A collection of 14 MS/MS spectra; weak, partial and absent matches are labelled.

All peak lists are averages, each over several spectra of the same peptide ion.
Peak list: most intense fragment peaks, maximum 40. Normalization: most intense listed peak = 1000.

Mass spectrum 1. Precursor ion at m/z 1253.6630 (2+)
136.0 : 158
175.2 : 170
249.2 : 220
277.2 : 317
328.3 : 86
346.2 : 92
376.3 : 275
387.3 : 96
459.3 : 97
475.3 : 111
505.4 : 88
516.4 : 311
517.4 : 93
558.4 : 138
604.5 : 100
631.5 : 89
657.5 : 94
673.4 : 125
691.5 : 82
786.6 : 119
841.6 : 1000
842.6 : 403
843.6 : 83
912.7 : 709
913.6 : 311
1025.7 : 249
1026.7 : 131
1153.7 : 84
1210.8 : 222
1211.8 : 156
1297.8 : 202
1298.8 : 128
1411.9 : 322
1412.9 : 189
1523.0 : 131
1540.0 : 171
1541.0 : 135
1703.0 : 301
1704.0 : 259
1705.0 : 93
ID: YIVVESIYQNSGQIAPLDEIVR
Probability correct: 99%
Elemental formula: C113H180N28O36; Bonds covered: 18 of 21
Ions assigned: y7 at 841.6, y8 at 912.7, y7 M+1 at 842.6, y13 at 1411.9, b2 at 277.2, y8 M+1 at 913.6, y4 at 516.4, y15 at 1703.0, b3 at 376.3, y15 M+1 at 1704.0, y9 at 1025.7, y11 at 1210.8, a2 at 249.2, y12 at 1297.8, y13 M+1 at 1412.9, y14 at 1540.0, y1 at 175.2, y11 M+1 at 1211.8, y14 M+1 at 1541.0, y14-NH3 at 1523.0, y9 M+1 at 1026.7, y12 M+1 at 1298.8, b6-H2O at 673.4, b7-H2O at 786.6, b4 at 475.3, b5 at 604.5, y3 at 387.3, y4 M+1 at 517.4, y5 at 631.5, y10 at 1153.7, b6 at 691.5

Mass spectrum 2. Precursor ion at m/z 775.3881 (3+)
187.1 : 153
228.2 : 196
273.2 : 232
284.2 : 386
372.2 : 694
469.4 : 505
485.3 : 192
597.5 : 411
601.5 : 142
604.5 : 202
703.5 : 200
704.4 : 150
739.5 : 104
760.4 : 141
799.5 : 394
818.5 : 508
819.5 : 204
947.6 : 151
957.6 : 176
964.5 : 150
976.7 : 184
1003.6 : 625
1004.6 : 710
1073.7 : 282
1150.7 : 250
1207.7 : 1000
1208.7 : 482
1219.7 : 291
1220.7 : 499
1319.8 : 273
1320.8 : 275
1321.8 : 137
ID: YHAIAFDWLGFGFSDKPQPK
Probability correct: 98%
Elemental formula: C113H154N26O28; Bonds covered: 10 of 19
Ions assigned: y11 at 1207.7, b8 at 1004.6, b3 or y3 at 372.2, y9 at 1003.6, b7 at 818.5, y4 at 469.4, y11 M+1 at 1208.7, y5 at 597.5, y7 at 799.5, y12 at 1320.8, y10 at 1150.7, a2 at 273.2, b7 M+1 at 819.5, y11++ at 604.5, b6 at 703.5, b4 at 485.3

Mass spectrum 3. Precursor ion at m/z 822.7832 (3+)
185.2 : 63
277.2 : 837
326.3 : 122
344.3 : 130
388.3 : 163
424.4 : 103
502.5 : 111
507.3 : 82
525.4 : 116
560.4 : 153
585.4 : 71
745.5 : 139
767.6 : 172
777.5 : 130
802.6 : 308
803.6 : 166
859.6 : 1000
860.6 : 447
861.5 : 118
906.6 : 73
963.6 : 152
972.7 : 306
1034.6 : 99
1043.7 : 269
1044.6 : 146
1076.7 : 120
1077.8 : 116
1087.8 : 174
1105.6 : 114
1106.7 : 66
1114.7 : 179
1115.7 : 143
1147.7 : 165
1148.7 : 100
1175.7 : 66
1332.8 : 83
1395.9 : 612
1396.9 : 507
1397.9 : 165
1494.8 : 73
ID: YILETINSHPALAALGGSVGNLQK
Probability correct: 90%
Elemental formula: C110H180N30O34; Bonds covered: 11 of 23
Ions assigned: y9 at 859.6, b2 at 277.2, y15 at 1395.9, y15 M+1 at 1396.9, y9 M+1 at 860.6, y8 at 802.6, y10 at 972.7, y11 at 1043.7, y12 at 1114.7, b22-H2O++ at 1087.8, y8 M+1 at 803.6, y3 at 388.3, y11 M+1 at 1044.6, y12 M+1 at 1115.7, y7 at 745.5, y4 at 502.5, b7++ at 424.4, b14 at 1494.8, a8 at 906.6

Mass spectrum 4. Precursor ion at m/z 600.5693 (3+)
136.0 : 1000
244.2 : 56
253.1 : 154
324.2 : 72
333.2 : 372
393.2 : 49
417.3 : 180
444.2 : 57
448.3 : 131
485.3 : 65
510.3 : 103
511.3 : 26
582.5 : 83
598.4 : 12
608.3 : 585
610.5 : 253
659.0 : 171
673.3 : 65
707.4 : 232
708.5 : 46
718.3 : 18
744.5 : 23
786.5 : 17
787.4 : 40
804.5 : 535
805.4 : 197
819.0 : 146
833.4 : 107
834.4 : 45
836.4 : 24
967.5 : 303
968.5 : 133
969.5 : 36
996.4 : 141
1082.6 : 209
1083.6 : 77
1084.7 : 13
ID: YC(+57.02)C(+57.02)PHDYPVC(+57.02)DTGR
Probability correct: 99%
Elemental formula: C74H106N22O25S3; Bonds covered: 11 of 13
Ions assigned: immonium Y at 136.0, y5 at 608.3, y7 at 804.5, y3 at 333.2, y8 at 967.5, y10++ at 610.5, y6 at 707.4, y9 at 1082.6, y7 M+1 at 805.4, b6++ at 417.3, y11++ at 659.0, y13++ at 819.0, b7 at 996.4, y8 M+1 at 968.5, y4 at 448.3, b6 at 833.4, y9 M+1 at 1083.6, b2 at 324.2, y6 M+1 at 708.5, b6 M+1 at 834.4, y7-NH3 at 787.4, b5 at 718.3, y7-H2O at 786.5

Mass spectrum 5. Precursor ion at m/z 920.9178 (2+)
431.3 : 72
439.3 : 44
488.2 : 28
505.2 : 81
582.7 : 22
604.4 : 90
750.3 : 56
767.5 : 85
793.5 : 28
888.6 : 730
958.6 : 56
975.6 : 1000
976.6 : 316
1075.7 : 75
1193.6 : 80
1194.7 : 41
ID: VYC(+57.02)DDNVSPAFAAQQR
Probability correct: 90%
Elemental formula: C78H117N23O27S; Bonds covered: 4 of 15
Ions assigned: y9 at 975.6, y8 at 888.6, y9 M+1 at 976.6, b6 at 767.5, y3 at 431.3, y9-NH3 at 958.6, b6-NH3 at 750.3, y9++ at 488.2

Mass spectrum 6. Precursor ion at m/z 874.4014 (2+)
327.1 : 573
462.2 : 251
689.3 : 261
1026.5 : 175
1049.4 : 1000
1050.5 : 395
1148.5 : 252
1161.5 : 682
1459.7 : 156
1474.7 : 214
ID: WSPDNVC(+57.02)AENLDVTK
Probability correct: 90%
Elemental formula: C74H114N20O27S; Bonds covered: 5 of 14
Ions assigned: y9 at 1049.4, y9 M+1 at 1050.5, y6 at 689.3, y10 at 1148.5, y4 at 462.2, y13 at 1474.7

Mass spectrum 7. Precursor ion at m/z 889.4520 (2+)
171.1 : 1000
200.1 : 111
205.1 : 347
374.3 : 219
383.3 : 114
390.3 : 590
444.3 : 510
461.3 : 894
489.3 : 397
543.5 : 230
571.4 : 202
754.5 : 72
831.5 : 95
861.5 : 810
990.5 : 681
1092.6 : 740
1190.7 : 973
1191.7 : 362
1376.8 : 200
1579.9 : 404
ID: VVFGGQVTEAEAESLNK
Probability correct: 90%
Elemental formula: C77H124N20O28; Bonds covered: 6 of 16
Ions assigned: a2 at 171.1, y11 at 1190.7, y4 at 461.3, y8 at 861.5, y9 at 990.5, y4-NH3 at 444.3, y15 at 1579.9, y11 M+1 at 1191.7, y3 at 374.3, b6-NH3 at 571.4, a14 at 1376.8

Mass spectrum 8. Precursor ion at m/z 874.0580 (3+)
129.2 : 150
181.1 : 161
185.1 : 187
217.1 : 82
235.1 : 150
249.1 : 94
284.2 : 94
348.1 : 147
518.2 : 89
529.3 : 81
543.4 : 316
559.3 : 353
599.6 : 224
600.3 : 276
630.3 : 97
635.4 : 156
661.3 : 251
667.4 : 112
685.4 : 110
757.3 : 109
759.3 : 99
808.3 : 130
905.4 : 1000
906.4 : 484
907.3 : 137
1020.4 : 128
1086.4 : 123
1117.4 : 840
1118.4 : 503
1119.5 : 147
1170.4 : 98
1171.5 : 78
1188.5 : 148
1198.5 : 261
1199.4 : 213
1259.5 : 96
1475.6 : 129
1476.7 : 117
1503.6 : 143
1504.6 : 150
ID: YC(+57.02)YNRPC(+57.02)ALYAAPDPFGQEAEK
Probability correct: 90%
Elemental formula: C116H166N30O36S2; Bonds covered: 10 of 21
Ions assigned: y8 at 905.4, y10 at 1117.4, y10 M+1 at 1118.4, y8 M+1 at 906.4, y10++ at 559.3, b8++ at 543.4, b9 at 1198.5, y6 at 661.3, b9++ at 599.6, b9 M+1 at 1199.4, b12 M+1 at 1504.6, y11 at 1188.5, b12 at 1503.6, y7 at 808.3, y9 at 1020.4, b5 at 757.3, a9 or y11-H2O at 1170.4, y12++ at 630.3, y12 at 1259.5

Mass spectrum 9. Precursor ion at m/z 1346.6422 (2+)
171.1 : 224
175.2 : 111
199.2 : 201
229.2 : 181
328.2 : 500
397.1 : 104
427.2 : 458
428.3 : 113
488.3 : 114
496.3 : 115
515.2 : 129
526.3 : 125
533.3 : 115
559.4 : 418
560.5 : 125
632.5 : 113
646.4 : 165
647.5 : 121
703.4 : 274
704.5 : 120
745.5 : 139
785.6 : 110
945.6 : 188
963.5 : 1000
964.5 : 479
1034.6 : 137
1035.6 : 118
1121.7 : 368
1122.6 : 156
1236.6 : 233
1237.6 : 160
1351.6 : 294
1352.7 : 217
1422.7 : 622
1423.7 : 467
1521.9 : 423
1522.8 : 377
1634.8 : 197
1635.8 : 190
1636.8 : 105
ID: VVEVVSGDC(+57.02)IIVADDSAPYGSPSAER
Probability correct: 99%
Elemental formula: C114H182N30O43S; Bonds covered: 18 of 25
Ions assigned: y9 at 963.5, y14 at 1422.7, b3 at 328.2, y9 M+1 at 964.5, y14 M+1 at 1423.7, b4 at 427.2, y15 at 1521.9, y5 at 559.4, y15 M+1 at 1522.8, y11 at 1121.7, y13 at 1351.6, y7 at 703.4, y12 at 1236.6, a2 at 171.1, y13 M+1 at 1352.7, b2 at 199.2, y16 at 1634.8, y16 M+1 at 1635.8, b9 at 945.6, y6 at 646.4, y12 M+1 at 1237.6, y11 M+1 at 1122.6, y10 at 1034.6, b5 at 526.3, y5 M+1 at 560.5, y7 M+1 at 704.5, b4 M+1 at 428.3, y1 at 175.2, b8 at 785.6

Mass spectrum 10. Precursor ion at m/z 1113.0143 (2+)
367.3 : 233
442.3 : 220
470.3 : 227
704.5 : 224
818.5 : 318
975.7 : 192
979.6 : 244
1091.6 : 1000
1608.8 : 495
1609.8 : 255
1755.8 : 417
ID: VSAVLFDMDGVLC(+57.02)NSEEPSR
Probability correct: 90%
Elemental formula: C93H149N25O34S2; Bonds covered: 4 of 19
Ions assigned: y9 at 1091.6, y14 at 1608.8, y15 at 1755.8, y7 at 818.5, y14 M+1 at 1609.8, b5 at 470.3, y6 or a7 at 704.5, a5 at 442.3, y17-H2O++ at 975.7

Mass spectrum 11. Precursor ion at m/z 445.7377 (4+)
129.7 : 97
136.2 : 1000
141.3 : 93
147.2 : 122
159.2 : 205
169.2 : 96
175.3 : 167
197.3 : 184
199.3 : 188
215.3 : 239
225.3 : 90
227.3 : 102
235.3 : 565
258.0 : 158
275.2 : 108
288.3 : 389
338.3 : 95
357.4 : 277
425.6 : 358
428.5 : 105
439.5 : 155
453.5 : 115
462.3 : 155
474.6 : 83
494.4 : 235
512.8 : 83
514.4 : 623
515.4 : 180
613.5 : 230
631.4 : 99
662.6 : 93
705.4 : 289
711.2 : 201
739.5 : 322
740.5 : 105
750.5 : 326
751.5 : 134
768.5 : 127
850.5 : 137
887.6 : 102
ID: YVPPALDHHHVPELR
Probability correct: 99%
Elemental formula: C82H122N24O21; Bonds covered: 9 of 14
Ions assigned: immonium Y at 136.2, y4 at 514.4, a2 at 235.3, y2 at 288.3, y6 at 750.5, y5 at 613.5, y12++ at 711.2, y4 M+1 at 515.4, y1 at 175.3, y4++ at 258.0, y6 M+1 at 751.5, y7 at 887.6, y11++ at 662.6, y8++ at 512.8, y12+++ at 474.6

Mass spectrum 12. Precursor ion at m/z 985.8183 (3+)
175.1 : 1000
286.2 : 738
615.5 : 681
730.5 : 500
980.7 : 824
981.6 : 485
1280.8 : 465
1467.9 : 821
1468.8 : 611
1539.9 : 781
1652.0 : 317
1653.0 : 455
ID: VWTDEESN(+0.98)QTIIAGMGELHLDIIVDR
Probability correct: 50%
Other possibilities: VWTDEESNQ(+0.98)TIIAGMGELHLDIIVDR 35%
Ions assigned, taking the likeliest candidate: y1 at 175.1, y8 at 980.7, y13 at 1467.9, b2 at 286.2, y5 at 615.5, y13 M+1 at 1468.8, y6 at 730.5, y8 M+1 at 981.6, y15 at 1652.0

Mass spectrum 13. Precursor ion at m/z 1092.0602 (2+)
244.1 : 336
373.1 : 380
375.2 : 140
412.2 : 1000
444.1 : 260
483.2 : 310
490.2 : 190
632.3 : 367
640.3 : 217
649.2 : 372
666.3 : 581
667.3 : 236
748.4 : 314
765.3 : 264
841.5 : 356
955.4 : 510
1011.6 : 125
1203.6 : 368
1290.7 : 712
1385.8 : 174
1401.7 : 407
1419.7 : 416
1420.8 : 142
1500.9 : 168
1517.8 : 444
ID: YLQNFVQSTFNALPADQVK
Probability correct: 90%
Elemental formula: C100H151N25O30; Bonds covered: 6 of 18
Ions assigned: y12 at 1290.7, b5 at 666.3, y9 at 955.4, y14 at 1517.8, y13-NH3 at 1401.7, b5-NH3 at 649.2, y11 at 1203.6, y8 at 841.5, b6-NH3 at 748.4, b6 at 765.3, b5 M+1 at 667.3, y6-NH3 at 640.3, y14-NH3 at 1500.9

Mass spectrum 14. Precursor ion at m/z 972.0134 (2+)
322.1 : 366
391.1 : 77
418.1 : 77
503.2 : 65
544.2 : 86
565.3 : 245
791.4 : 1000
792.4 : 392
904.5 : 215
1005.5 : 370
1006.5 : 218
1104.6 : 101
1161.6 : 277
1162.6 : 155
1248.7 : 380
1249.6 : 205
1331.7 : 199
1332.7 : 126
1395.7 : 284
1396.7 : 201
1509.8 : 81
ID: YASLIM(+15.99)SGVTLPELGFTK
Probability correct: 99%
Elemental formula: C89H143N19O27S; Bonds covered: 10 of 17
Ions assigned: y7 at 791.4, y7 M+1 at 792.4, y12 at 1248.7, y9 at 1005.5, b3 at 322.1, y13 at 1395.7, y11 at 1161.6, y5 at 565.3, y9 M+1 at 1006.5, y8 at 904.5, b12 at 1249.6, y13 M+1 at 1396.7, y11 M+1 at 1162.6, y10 at 1104.6, y10-H2O++ or y10-NH3++ at 544.2, b4-NH3 at 418.1, y9++ at 503.2

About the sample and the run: Source organism: Zea mays. Fragmentation was carried out by HCD. Fragments were measured at unit resolution, so match them within 0.5 m/z.